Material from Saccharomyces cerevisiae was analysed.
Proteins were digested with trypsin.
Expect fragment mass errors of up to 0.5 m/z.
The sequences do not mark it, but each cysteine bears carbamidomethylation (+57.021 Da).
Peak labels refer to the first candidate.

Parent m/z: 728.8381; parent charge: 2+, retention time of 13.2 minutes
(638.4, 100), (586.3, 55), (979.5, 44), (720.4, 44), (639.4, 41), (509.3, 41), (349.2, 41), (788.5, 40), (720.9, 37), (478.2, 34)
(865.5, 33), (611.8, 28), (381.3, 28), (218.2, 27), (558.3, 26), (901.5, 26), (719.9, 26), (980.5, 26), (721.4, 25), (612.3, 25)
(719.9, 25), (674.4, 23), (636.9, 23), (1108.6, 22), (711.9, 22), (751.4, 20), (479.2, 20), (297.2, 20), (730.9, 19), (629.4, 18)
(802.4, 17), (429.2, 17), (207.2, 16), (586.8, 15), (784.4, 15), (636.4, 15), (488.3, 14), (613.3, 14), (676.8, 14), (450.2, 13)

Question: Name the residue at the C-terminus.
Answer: Lysine [K].

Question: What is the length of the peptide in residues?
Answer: Peptide length = 12 residues.

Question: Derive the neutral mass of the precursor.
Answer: 1455.662 Da, calculated as (m/z − 1.00728) × 2.

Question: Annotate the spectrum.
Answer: 218.2: y2, 381.3: y3, 509.3: y4, 638.4: y5, 751.4: y6, 865.5: y7, 979.5: y8, 1108.6: y9, 611.8: y10^2+, 349.2: b3, 478.2: b4, 802.4: b7-NH3, 207.2: a2, 450.2: a4, 719.9: prec-H2O^2+, 639.4: y5 13C, 980.5: y8 13C

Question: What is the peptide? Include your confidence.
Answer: SFNENNIEQYAK
P(correct): 99%